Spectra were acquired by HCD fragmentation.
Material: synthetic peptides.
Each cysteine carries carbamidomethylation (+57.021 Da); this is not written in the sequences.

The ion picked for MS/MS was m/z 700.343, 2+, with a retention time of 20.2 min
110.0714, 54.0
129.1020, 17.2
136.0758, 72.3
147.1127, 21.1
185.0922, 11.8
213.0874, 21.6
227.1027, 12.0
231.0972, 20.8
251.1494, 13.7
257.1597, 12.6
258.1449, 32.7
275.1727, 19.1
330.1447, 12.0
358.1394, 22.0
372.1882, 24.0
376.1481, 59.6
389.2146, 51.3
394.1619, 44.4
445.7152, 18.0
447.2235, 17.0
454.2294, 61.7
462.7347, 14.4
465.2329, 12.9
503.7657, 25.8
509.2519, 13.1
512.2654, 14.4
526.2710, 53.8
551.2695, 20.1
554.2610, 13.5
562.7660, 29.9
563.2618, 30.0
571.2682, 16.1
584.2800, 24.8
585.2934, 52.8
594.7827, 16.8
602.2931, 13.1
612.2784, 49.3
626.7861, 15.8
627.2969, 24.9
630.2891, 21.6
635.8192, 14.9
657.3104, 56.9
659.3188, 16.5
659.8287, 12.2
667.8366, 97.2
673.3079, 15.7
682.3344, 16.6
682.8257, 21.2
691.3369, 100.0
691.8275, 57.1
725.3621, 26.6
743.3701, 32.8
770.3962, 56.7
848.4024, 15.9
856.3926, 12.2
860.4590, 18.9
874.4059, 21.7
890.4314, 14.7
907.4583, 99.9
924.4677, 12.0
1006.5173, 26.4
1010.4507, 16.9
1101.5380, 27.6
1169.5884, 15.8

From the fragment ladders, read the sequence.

The precursor ion (m/z 700.343, charge 2+) has a neutral mass of 1398.671 Da.

y series, read from the C-terminus, starting from water plus a proton (19.018):
y1 147.1127: +128.0949 = K
y2 275.1727: +128.0600 = Q
y3 389.2146: +114.0419 = N
y4 526.2710: +137.0564 = H
y5 657.3104: +131.0394 = M
y6 770.3962: +113.0858 = L/I
y7 907.4583: +137.0621 = H
y8 1006.5173: +99.0590 = V
y9 1169.5884: +163.0711 = Y
From the end of the y ladder to the whole peptide (MH+): 230.09 = a mass that would fit E + T, or M + V

For the b series, read from the N-terminus and start from a proton (1.007):
b2 231.0972: +230.0899 = a mass that would fit E + T, or M + V
b3 394.1619: +163.0647 = Y
b5 630.2891: +236.1272 = a mass that would fit H + V
b6 743.3701: +113.0810 = L/I
b7 874.4059: +131.0358 = M

So far the sequence reads <gap 230.0899>YVHLMHNQK, with masses in place of the unread parts. Read L as L or I.

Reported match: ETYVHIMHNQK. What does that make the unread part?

- ET: calculated 230.090, observed 230.0899
The peptide's calculated mass is 1398.671 Da.

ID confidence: 99%
Peak labels: 110.0714 = immonium H, 129.1020 = y1-H2O, 136.0758 = immonium Y, 147.1127 = y1, 213.0874 = b2-H2O, 231.0972 = b2, 251.1494 = internal HI, 257.1597 = y2-H2O, 258.1449 = y2-NH3, 275.1727 = y2, 372.1882 = b6++, 376.1481 = b3-H2O, 389.2146 = y3, 394.1619 = b3, 445.7152 = y7-NH3++, 454.2294 = y7++, 503.7657 = y8++, 509.2519 = y4-NH3, 526.2710 = y4, 554.2610 = b9-H2O++, 563.2618 = b9++, 585.2934 = y9++, 602.2931 = a5, 612.2784 = b5-H2O, 627.2969 = b10++, 630.2891 = b5, 635.8192 = y10++, 657.3104 = y5, 691.3369 = p-H2O++, 691.8275 = p-NH3++, 725.3621 = b6-H2O, 743.3701 = b6, 770.3962 = y6, 856.3926 = b7-H2O, 874.4059 = b7, 890.4314 = y7-NH3, 907.4583 = y7, 1006.5173 = y8, 1169.5884 = y9